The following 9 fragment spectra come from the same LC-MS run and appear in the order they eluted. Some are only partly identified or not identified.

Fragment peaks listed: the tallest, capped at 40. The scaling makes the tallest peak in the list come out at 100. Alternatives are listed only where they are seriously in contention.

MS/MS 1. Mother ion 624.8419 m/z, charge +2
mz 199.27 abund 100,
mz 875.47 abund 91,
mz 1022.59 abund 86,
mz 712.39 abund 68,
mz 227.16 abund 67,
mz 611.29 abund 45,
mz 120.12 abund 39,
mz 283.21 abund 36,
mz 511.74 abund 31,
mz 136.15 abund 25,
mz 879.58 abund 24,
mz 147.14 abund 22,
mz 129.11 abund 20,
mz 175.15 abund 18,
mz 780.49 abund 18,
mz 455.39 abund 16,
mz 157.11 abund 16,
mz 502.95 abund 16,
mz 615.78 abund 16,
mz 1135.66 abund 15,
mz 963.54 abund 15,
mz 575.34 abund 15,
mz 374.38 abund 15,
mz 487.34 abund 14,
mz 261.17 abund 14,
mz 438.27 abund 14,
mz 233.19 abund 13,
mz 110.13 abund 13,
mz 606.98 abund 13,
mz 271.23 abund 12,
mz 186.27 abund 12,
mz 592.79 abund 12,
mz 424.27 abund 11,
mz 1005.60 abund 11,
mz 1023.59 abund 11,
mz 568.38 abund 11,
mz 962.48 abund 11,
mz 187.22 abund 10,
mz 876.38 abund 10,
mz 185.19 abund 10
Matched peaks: 147.14 y1, 455.39 y3, 611.29 y5, 712.39 y6, 875.47 y7, 1022.59 y8, 511.74 y8²⁺, 1135.66 y9, 568.38 y9²⁺, 227.16 b2, 374.38 b3, 129.11 y1-H2O, 1005.60 y8-NH3, 502.95 y8-H2O²⁺, 199.27 a2, 438.27 y3-NH3 or y7²⁺, 615.78 parent-H2O²⁺, 120.12 immonium F, 136.15 immonium Y, 876.38 y7 13C, 1023.59 y8 13C
Proposed peptide: ILFYTGVNH[+57.0215]K, probability 0.70

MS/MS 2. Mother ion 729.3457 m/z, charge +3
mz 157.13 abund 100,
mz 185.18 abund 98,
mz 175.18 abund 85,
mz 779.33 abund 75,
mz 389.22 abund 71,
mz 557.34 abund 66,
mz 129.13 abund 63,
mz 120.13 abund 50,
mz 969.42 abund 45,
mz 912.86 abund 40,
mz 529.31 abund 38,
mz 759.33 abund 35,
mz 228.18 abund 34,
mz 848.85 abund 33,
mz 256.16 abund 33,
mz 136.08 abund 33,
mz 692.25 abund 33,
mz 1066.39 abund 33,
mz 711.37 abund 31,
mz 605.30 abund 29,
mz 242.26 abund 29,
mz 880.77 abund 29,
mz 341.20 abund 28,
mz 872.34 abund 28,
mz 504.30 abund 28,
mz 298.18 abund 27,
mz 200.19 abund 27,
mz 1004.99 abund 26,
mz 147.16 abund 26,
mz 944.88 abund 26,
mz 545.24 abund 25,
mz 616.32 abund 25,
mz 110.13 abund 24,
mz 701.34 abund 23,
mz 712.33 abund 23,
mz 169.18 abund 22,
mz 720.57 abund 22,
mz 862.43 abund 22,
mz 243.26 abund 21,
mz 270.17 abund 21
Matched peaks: 175.18 y1, 389.22 y3, 504.30 y4, 605.30 y5, 692.25 y6, 779.33 y7, 880.77 y15²⁺, 944.88 y16²⁺, 185.18 b2, 298.18 b3, 557.34 b10²⁺, 270.17 a3, 157.13 a2 or y1-H2O, 872.34 y15-NH3²⁺ or y15-H2O²⁺, 120.13 immonium F
Proposed peptide: LALQFRPDN[+0.9840]GFM[+15.9949]SSTDVDR, probability 0.90
PTMs: deamidation on N9 and oxidation on M12

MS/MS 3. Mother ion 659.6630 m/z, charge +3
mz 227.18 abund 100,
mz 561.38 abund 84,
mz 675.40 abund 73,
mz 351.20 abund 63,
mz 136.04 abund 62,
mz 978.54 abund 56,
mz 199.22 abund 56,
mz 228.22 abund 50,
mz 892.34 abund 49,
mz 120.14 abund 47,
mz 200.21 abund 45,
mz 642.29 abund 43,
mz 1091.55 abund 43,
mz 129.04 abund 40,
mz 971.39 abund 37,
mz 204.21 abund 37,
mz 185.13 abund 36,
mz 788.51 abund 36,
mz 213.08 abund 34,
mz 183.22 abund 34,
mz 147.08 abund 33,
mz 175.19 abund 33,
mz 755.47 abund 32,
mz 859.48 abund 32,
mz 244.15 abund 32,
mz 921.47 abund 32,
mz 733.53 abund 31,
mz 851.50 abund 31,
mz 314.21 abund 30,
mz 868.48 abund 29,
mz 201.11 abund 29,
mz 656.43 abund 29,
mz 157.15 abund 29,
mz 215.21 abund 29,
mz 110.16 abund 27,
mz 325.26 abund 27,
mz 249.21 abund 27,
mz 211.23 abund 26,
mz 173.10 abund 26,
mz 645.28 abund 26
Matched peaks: 147.08 y1, 204.21 y2, 351.20 y3, 561.38 y5, 675.40 y6, 788.51 y7, 859.48 y8, 656.43 b7, 971.39 b10, 129.04 y1-H2O, 120.14 immonium F
Proposed peptide: APQ[+0.9840]ATGESLDM[+15.9949]AINPIFGK, probability 0.70 / APQATGESLDM[+15.9949]AINPIFGK as its M+1 isotope, probability 0.15

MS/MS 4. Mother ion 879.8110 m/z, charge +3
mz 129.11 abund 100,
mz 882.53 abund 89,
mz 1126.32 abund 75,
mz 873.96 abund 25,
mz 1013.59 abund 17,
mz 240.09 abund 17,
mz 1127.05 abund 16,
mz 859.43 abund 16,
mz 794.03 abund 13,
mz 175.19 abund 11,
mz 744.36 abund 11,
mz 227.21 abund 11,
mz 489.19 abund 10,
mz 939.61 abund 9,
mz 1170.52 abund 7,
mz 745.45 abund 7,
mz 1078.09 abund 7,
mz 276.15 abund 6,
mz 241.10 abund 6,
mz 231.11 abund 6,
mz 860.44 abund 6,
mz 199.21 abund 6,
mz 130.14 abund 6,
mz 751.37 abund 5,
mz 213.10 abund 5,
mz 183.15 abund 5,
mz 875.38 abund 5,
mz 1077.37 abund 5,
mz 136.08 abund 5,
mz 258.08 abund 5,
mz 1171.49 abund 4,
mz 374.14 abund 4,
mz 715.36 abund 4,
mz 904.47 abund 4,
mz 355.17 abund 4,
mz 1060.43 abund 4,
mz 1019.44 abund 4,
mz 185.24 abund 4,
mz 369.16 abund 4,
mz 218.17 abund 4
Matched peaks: 175.19 y1, 744.36 y6, 859.43 y7, 1170.52 y10, 939.61 y16²⁺, 1126.32 y19²⁺, 794.03 y20³⁺, 875.38 b7, 369.16 b3-H2O, 231.11 a2, 873.96 parent-H2O³⁺, 860.44 y7 13C, 1171.49 y10 13C
Proposed peptide: EEKPEFDPILLRPVDDLE[+14.0157]LTVR, probability 0.35

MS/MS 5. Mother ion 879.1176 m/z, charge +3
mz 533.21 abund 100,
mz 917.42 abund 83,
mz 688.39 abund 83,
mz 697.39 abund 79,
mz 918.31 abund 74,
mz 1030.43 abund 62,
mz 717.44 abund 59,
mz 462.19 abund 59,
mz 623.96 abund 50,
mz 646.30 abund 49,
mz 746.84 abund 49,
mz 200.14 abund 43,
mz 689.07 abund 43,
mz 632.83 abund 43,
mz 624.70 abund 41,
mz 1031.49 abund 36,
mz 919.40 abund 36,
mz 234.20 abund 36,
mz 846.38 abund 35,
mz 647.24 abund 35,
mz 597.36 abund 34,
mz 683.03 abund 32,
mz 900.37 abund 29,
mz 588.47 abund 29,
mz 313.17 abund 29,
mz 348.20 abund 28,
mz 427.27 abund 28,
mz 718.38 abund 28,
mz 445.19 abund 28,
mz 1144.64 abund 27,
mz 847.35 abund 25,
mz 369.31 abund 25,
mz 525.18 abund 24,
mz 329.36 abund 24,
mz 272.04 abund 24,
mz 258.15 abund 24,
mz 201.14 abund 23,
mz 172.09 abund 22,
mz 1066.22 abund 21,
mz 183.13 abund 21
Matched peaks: 234.20 y2, 348.20 y3, 462.19 y4, 533.21 y5, 646.30 y6, 717.44 y7, 846.38 y8, 917.42 y9, 1030.43 y10, 200.14 b2, 313.17 b3, 427.27 b4, 597.36 b11²⁺, 632.83 b12²⁺, 697.39 b13²⁺, 746.84 b14²⁺, 1144.64 b22²⁺, 445.19 y4-NH3, 183.13 b2-NH3, 525.18 b5-NH3, 623.96 b12-H2O²⁺, 688.39 b13-H2O²⁺, 172.09 a2, 900.37 y9-NH3 or y17²⁺, 718.38 y7 13C, 1031.49 y10 13C
Proposed peptide: QALNN[+0.9840]GHTVEQAEVLLAEALANNSK, probability 0.90 / QALN[+0.9840]NGHTVEQAEVLLAEALANNSK, probability 0.05
PTMs: deamidation on N5

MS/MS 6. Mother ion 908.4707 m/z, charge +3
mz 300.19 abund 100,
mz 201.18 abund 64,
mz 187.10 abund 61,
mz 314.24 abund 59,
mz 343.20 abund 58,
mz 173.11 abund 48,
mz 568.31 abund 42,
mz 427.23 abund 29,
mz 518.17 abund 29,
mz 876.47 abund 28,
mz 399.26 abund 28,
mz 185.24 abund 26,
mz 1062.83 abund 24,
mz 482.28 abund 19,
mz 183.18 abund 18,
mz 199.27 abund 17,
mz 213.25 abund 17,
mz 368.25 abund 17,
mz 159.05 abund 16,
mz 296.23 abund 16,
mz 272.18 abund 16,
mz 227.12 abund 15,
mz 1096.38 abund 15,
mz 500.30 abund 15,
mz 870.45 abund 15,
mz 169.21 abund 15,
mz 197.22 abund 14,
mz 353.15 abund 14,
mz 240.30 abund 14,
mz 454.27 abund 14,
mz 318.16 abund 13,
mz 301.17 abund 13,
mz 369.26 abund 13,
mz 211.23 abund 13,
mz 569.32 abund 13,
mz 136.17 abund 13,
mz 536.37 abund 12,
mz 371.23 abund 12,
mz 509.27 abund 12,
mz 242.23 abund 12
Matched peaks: 343.20 y3, 568.31 y5, 187.10 b2, 300.19 b3, 399.26 b4, 500.30 b5, 454.27 y4-NH3, 482.28 b5-H2O, 159.05 a2, 272.18 a3, 371.23 a4, 136.17 immonium Y, 569.32 y5 13C
Proposed peptide: GELVTVSETLQQ[+0.9840]ILDNHNYPQPVK, probability 0.30 / GELVTVSETLQ[+0.9840]QILDNHNYPQPVK, probability 0.30 / GELVTVSETLQQILDN[+0.9840]HNYPQPVK, probability 0.10 / GELVTVSETLQQILDNHN[+0.9840]YPQPVK, probability 0.10

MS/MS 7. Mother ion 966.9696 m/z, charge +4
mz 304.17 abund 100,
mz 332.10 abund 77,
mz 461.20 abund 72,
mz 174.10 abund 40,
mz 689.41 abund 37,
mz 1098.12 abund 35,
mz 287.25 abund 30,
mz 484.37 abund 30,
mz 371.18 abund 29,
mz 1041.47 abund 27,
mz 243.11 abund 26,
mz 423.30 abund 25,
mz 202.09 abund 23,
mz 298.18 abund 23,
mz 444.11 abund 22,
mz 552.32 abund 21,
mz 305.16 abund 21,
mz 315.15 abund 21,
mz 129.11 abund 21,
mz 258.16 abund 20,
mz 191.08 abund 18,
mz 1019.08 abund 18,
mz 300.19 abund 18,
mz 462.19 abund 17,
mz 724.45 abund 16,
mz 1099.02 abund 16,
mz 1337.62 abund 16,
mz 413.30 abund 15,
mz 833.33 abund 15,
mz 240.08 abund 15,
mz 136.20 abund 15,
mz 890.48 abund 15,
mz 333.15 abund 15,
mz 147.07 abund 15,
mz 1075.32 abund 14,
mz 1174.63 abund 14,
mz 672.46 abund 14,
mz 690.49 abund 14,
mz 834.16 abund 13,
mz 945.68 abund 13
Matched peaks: 147.07 y1, 423.30 y3, 552.32 y4, 689.41 y5, 1174.63 y9, 1337.62 y10, 1075.32 y17²⁺, 1098.12 y27³⁺, 332.10 b2, 461.20 b3, 129.11 y1-H2O, 258.16 y2-H2O, 191.08 a1, 304.17 a2, 136.20 immonium Y, 462.19 b3 13C, 690.49 y5 13C
Proposed peptide: W[+31.9898]LELGLTDEEKQNQLEQLAEQYDELKHEFEK, probability 0.40

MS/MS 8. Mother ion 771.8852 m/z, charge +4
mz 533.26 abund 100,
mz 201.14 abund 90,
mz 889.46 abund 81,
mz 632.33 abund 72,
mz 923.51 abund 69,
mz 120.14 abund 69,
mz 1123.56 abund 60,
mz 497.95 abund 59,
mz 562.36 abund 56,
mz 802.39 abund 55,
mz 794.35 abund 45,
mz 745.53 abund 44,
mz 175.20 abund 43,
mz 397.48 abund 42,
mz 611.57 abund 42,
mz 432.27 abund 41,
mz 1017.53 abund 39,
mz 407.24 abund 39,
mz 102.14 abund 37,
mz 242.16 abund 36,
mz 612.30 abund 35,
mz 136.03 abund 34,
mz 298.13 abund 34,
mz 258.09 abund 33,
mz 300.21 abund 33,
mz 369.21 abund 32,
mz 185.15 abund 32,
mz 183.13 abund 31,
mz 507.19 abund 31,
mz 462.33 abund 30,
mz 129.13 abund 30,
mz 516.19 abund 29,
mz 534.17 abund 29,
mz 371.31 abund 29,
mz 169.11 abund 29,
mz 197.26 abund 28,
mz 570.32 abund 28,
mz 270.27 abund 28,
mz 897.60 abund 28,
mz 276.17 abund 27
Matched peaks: 175.20 y1, 432.27 y4, 533.26 y5, 632.33 y6, 745.53 y7, 802.39 y8, 889.46 y9, 1017.53 y10, 507.19 b4, 794.35 b7, 923.51 b8, 462.33 b8²⁺, 497.95 b9²⁺, 1123.56 b10, 562.36 b10²⁺, 516.19 y5-NH3, 120.14 immonium F, 534.17 y5 13C
Proposed peptide: HE[+14.0157]IISEAEAEVAEIQEQFQSGLVTAGER, probability 0.70 / HEIISE[+14.0157]AEAEVAEIQEQFQSGLVTAGER, probability 0.15

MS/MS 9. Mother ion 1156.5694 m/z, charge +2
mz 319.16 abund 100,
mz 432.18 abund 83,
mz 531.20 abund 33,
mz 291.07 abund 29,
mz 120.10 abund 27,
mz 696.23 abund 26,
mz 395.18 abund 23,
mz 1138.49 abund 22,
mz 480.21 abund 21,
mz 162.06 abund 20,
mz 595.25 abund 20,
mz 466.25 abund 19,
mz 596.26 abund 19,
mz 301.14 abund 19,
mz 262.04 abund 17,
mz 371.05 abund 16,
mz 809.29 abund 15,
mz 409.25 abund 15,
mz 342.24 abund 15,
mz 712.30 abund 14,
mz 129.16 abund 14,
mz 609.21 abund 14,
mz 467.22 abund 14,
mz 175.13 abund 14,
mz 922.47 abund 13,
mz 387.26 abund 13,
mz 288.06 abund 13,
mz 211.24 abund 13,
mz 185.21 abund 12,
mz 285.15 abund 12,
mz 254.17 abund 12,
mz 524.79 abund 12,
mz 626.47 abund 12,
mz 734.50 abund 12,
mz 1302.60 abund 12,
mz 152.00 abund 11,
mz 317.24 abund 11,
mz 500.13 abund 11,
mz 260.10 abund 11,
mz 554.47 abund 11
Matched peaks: 262.04 y2, 409.25 y3, 480.21 y4, 609.21 y5, 696.23 y6, 809.29 y7, 922.47 y8, 1138.49 y10, 626.47 y11²⁺, 319.16 b2, 432.18 b3, 531.20 b4, 301.14 b2-H2O, 162.06 a1, 291.07 a2, 120.10 immonium F
Proposed peptide: [+42.0106]-FELVEGTDQITDLLSEAFDK, probability 0.85
PTMs: acetylation on the N-terminus

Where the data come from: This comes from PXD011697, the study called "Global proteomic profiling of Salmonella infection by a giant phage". Material from Salmonella phage SPN3US was analysed. Conditions of this sample: material: cells; medium: M9CA medium with glucose. Protease: trypsin. MS/MS acquired on Orbitrap Fusion Lumos. The fragment scans are low resolution (about ±0.5 m/z).